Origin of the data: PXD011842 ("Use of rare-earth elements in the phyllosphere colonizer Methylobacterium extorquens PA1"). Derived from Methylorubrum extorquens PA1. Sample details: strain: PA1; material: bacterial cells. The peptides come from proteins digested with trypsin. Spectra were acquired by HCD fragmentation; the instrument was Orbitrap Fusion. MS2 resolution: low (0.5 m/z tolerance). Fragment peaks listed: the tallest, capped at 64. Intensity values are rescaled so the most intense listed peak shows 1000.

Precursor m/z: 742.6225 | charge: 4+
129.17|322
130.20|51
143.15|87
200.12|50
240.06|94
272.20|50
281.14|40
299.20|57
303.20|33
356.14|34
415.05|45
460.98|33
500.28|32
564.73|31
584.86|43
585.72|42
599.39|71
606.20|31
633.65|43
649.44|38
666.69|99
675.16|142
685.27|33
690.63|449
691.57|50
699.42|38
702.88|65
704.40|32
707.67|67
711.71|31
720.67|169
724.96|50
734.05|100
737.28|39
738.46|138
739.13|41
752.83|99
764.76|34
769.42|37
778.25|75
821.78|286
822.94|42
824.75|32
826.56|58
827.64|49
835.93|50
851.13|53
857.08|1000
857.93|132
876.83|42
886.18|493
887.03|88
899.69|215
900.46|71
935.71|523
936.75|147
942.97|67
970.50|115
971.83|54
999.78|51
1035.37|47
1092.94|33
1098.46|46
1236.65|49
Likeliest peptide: AAEKPSEADAKVESDAAEAAREPVLEAGR (secure, 99%)
Modified residues: none | Molecular formula: C123H203N37O48 | Theoretical neutral mass: 2966.4581 Da | Bonds covered: 13 of 28 | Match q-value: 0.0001 | Protein's organism: Methylorubrum extorquens | Precursor neutral mass: 2966.461 Da | Order taken from the database: P5-E7, A8-D9, E18-E26, A27-R29
Annotation:
303.20,y3
649.44,y12^2
720.67,y14^2
821.78,y16^2
886.18,y17^2
935.71,y18^2
999.78,y19^2
666.69,y19^3
1035.37,y20^2
690.63,y20^3
752.83,y22^3
857.08,y25^3
143.15,b2
272.20,b3
970.50,b10
1098.46,b11
599.39,b12^2
707.67,b14^2
835.93,b17^2
899.69,y26^3 or b9
738.46,precursor-H2O^4